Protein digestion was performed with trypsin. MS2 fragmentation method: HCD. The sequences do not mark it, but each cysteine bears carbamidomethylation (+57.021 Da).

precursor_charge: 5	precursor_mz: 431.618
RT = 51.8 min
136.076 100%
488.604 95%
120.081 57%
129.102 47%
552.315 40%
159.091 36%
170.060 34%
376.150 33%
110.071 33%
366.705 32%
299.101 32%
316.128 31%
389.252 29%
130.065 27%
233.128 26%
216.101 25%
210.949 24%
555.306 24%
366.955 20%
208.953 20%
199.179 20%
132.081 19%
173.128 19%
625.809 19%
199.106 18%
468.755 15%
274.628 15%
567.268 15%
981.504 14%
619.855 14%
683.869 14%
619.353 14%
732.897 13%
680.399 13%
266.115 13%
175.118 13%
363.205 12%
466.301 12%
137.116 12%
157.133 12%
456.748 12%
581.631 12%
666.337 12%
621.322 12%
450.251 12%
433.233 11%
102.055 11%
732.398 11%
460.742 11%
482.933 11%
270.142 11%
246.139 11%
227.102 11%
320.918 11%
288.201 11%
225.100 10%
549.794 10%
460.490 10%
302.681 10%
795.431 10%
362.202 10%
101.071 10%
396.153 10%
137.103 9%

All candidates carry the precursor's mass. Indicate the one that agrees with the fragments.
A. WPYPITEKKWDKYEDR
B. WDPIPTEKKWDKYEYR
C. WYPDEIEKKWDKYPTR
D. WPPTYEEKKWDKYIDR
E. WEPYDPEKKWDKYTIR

WEPYDPEKKWDKYTIR, choice E.

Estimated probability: 0.99
Labelled peaks: {"102.055": "imm(E)", "136.076": "imm(Y)", "159.091": "imm(W)", "175.118": "y1", "288.201": "y2", "316.128": "b2", "376.150": "PYD internal", "389.252": "y3", "488.604": "y11^3", "552.315": "y4", "555.306": "y8^2", "619.353": "y9^2", "619.855": "y9^2 M+1", "680.399": "y5", "683.869": "y10^2", "732.398": "y11^2", "732.897": "y11^2 M+1", "795.431": "y6", "981.504": "y7"}